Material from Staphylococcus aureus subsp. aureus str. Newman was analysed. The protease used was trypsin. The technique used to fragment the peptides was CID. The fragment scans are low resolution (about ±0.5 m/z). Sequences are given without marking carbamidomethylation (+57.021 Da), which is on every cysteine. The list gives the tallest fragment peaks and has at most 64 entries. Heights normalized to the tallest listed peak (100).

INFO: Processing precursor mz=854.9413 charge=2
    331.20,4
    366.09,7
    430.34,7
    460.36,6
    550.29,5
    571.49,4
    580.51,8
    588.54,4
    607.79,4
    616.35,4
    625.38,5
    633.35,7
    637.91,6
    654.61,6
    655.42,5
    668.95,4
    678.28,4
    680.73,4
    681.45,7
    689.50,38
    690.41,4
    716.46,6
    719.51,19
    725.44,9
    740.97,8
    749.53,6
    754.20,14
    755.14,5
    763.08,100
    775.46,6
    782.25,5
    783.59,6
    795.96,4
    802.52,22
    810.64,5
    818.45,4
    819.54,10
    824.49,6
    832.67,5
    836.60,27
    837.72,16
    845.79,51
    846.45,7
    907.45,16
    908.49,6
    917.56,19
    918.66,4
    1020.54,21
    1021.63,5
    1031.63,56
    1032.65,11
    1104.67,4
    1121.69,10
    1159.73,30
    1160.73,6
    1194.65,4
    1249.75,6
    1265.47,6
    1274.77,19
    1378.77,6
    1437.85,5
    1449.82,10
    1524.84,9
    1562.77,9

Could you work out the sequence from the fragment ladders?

The neutral mass calculated from the precursor m/z 854.9413 and charge 2+ is 1707.868 Da.

Beginning at water plus a proton (19.018), read the y ions from the C-terminus:
y ion 331.20: +312.18 = perhaps R + R
y ion 460.36: +129.16 = E
y ion 588.54: +128.18 = K/Q
y ion 689.50: +100.96 = T
y ion 802.52: +113.02 = L/I
y ion 917.56: +115.04 = D
y ion 1031.63: +114.07 = N
y ion 1159.73: +128.10 = K/Q
y ion 1274.77: +115.04 = D
y ion 1437.85: +163.08 = Y
y ion 1524.84: +86.99 = S
Between the last y ion and the whole peptide (MH+): 184.04 = a gap, perhaps A + L/I, or P + S

b series read N-terminus first; origin at a proton (1.007):
b ion 550.29: +549.28 = residues not identified by this step
b ion 907.45: +357.16 = residues not identified by this step
b ion 1020.54: +113.09 = L/I
b ion 1121.69: +101.15 = T
b ion 1249.75: +128.06 = K/Q
b ion 1378.77: +129.02 = E
b ion 1449.82: +71.05 = A
b ion 1562.77: +112.95 = L/I
Delta mass, final b ion to full peptide (MH+ minus water): 128.09 = K/Q

Result: <gap 184.04>SYD(K/Q)NDLT(K/Q)EAL(K/Q), incomplete where a mass is shown. L = Leu or Ile.

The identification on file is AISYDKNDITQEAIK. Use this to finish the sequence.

AI accounts for the 184.04 gap (calc. 184.121).
The whole peptide comes to 1707.868 Da, against 1707.868 measured.

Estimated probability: 99%
Fragment annotation: 331.20 [y3], 460.36 [y4], 550.29 [b5], 580.51 [y10²⁺], 588.54 [y5], 637.91 [y11²⁺], 689.50 [y6], 690.41 [y6 13C], 719.51 [y12²⁺], 725.44 [b13²⁺], 754.20 [y13-H2O²⁺], 763.08 [y13²⁺], 775.46 [b7-NH3], 802.52 [y7], 819.54 [y14²⁺], 845.79 [prec-H2O²⁺], 907.45 [b8], 908.49 [b8 13C], 917.56 [y8], 918.66 [y8 13C], 1020.54 [b9], 1021.63 [b9 13C], 1031.63 [y9], 1032.65 [y9 13C], 1104.67 [b10-NH3], 1121.69 [b10], 1159.73 [y10], 1160.73 [y10 13C], 1249.75 [b11], 1274.77 [y11], 1378.77 [b12], 1437.85 [y12], 1449.82 [b13], 1524.84 [y13], 1562.77 [b14]